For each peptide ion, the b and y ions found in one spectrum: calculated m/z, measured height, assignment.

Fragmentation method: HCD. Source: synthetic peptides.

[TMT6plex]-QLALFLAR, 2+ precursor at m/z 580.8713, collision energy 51
175.119|61 [y1]  246.156|9 [y2]  358.229|65 [b1]  359.240|10 [y3]
471.313|64 [b2]  506.309|4 [y4]  542.350|100 [b3]  619.393|3 [y5]
655.434|34 [b4]  690.430|3 [y6]  802.502|5 [b5]  803.514|4 [y7]

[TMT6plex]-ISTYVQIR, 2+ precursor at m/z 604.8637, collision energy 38
175.119|100 [y1]  288.203|12 [y2]  343.254|45 [b1]  416.262|9 [y3]
430.286|19 [b2]  515.330|9 [y4]  531.334|49 [b3]  678.393|10 [y5]
694.397|96 [b4]  779.441|11 [y6]  793.466|52 [b5]  866.473|58 [y7]
921.524|34 [b6]  1034.608|10 [b7]

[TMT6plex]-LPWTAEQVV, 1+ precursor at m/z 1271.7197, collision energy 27
343.254|66 [b1]  440.307|6 [b2]  626.386|29 [b3]  646.341|3 [y6]
727.434|41 [b4]  798.471|36 [b5]  927.514|55 [b6]  929.473|98 [y8]
1055.572|74 [b7]  1154.641|100 [b8]

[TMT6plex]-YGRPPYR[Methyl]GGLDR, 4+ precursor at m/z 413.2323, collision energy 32
175.119|57 [y1]  290.146|7 [y2]  303.682|86 [b3 2+]  344.198|3 [y6 2+]
348.858|21 [y9 3+]  352.208|11 [b4 2+]  378.552|4 [b7 3+]  393.234|16 [b1]
400.734|2 [b5 2+]  403.230|4 [y3]  416.566|3 [b9 3+]  419.899|7 [y11 3+]
425.730|9 [y7 2+]  450.255|22 [b2]  454.261|4 [b10 3+]  460.251|9 [y4]
474.257|71 [y8 2+]  482.266|8 [b6 2+]  492.603|37 [b11 3+]  517.273|27 [y5]
522.783|100 [y9 2+]

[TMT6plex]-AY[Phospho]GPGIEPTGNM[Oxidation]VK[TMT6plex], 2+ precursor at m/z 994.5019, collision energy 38
301.207|72 [b1]  376.276|100 [y1]  475.344|33 [y2]  496.276|2 [y7 2+]
544.237|54 [b2]  601.258|42 [b3]  622.380|5 [y3]  694.376|1 [y11 2+]
698.311|4 [b4]  736.422|2 [y4]  755.333|28 [b5]  793.444|6 [y5]
868.417|43 [b6]  894.492|2 [y6]  991.544|20 [y7]  997.459|76 [b7]
1094.512|2 [b8]  1120.587|5 [y8]  1195.560|1 [b9]  1233.671|1 [y9]
1252.581|2 [b10]  1366.624|7 [b11]  1387.745|3 [y11]  1444.767|3 [y12]

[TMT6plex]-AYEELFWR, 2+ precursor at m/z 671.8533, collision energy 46
175.119|69 [y1]  301.207|43 [b1]  361.198|14 [y2]  464.271|32 [b2]
508.267|8 [y3]  593.313|67 [b3]  621.351|15 [y4]  722.356|100 [b4]
750.393|10 [y5]  835.440|18 [b5]  879.436|3 [y6]  982.508|2 [b6]
1042.499|4 [y7]

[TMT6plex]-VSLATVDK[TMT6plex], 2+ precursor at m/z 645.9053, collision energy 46
329.239|74 [b1]  376.276|100 [y1]  416.271|100 [b2]  491.303|29 [y2]
529.355|51 [b3]  590.371|16 [y3]  600.392|46 [b4]  691.419|15 [y4]
701.440|21 [b5]  762.456|14 [y5]  800.508|3 [b6]  875.540|4 [y6]
915.535|9 [b7]  962.572|8 [y7]

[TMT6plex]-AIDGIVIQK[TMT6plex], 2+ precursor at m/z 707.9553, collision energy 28
301.207|23 [b1]  376.276|21 [y1]  414.291|19 [b2]  504.334|23 [y2]
529.318|100 [b3]  586.340|6 [b4]  617.418|22 [y3]  699.424|50 [b5]
716.487|25 [y4]  798.492|24 [b6]  886.592|69 [y6]  911.576|12 [b7]
1001.619|16 [y7]  1039.635|8 [b8]  1114.703|13 [y8]

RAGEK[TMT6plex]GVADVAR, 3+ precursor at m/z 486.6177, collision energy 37
175.119|50 [y1]  246.156|2 [y2]  345.224|39 [y3]  414.210|4 [b4]
414.748|7 [b6 2+]  460.251|3 [y4]  464.282|6 [b7 2+]  499.801|5 [b8 2+]
522.822|2 [y8 2+]  531.289|5 [y5]  557.314|100 [b9 2+]  587.343|2 [y9 2+]
606.849|14 [b10 2+]  615.854|12 [y10 2+]  630.357|4 [y6]  642.367|21 [b11 2+]
651.372|52 [y11 2+]  687.378|6 [y7]  771.467|2 [b5]  1113.621|2 [b9]

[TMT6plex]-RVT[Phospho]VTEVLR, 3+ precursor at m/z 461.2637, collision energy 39
175.119|100 [y1]  193.639|59 [b1 2+]  194.139|8 [y3 2+]  243.174|10 [b2 2+]
288.203|17 [y2]  309.184|3 [y5 2+]  333.681|5 [b3 2+]  386.271|10 [b1]
387.271|49 [y3]  516.314|47 [y4]  617.362|76 [y5]  716.430|28 [y6]

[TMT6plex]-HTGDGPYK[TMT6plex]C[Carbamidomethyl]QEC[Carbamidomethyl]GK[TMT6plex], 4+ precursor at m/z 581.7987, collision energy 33
184.118|2 [b1 2+]  188.642|1 [y1 2+]  217.152|2 [y2 2+]  234.642|5 [b2 2+]
263.153|6 [b3 2+]  297.168|21 [y3 2+]  320.666|27 [b4 2+]  349.177|37 [b5 2+]
361.689|1 [y4 2+]  367.229|15 [b1]  376.276|15 [y1]  397.703|46 [b6 2+]
425.718|2 [y5 2+]  433.297|82 [y2]  438.912|46 [b8 3+]  468.277|5 [b2]
479.235|12 [b7 2+]  492.255|24 [b9 3+]  505.733|6 [y6 2+]  525.298|6 [b3]
534.941|16 [b10 3+]  543.283|21 [y9 3+]  562.290|7 [y10 3+]  577.956|22 [b11 3+]
593.328|100 [y3]  640.325|33 [b4]  657.864|76 [b8 2+]  684.362|37 [y7 2+]
697.347|46 [b5]  722.370|45 [y4]  737.879|24 [b9 2+]  765.894|17 [y8 2+]
801.909|9 [b10 2+]  814.420|11 [y9 2+]  842.931|7 [y10 2+]  850.429|8 [y5]
866.430|15 [b11 2+]  957.463|2 [b7]  1010.460|7 [y6]

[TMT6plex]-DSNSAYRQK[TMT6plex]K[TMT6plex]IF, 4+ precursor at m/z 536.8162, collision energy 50
166.086|7 [y1]  345.197|100 [b1]  432.229|74 [b2]  497.347|7 [y4 2+]
512.256|6 [b7 2+]  546.272|92 [b3]  561.376|9 [y5 2+]  600.689|7 [y11 3+]
633.304|65 [b4]  636.428|14 [y3]  704.341|35 [b5]  754.915|6 [b9 2+]
867.405|9 [b6]  1151.564|2 [b8]

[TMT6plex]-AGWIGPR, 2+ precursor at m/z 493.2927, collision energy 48
175.119|57 [y1]  272.172|26 [y2]  301.207|37 [b1]  329.193|20 [y3]
358.229|100 [b2]  442.277|8 [y4]  544.308|67 [b3]  628.357|2 [y5]
657.392|8 [b4]  685.378|7 [y6]  714.414|7 [b5]

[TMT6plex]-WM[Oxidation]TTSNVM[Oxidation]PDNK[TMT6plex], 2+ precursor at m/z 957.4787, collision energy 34
376.276|20 [y1]  416.250|39 [b1]  490.319|100 [y2]  563.285|9 [b2]
605.346|5 [y3]  664.333|5 [b3]  702.398|64 [y4]  765.380|5 [b4]
849.434|7 [y5]  852.412|5 [b5]  966.455|9 [b6]  1065.524|9 [b7]
1149.577|7 [y8]  1212.559|2 [b8]  1250.625|2 [y9]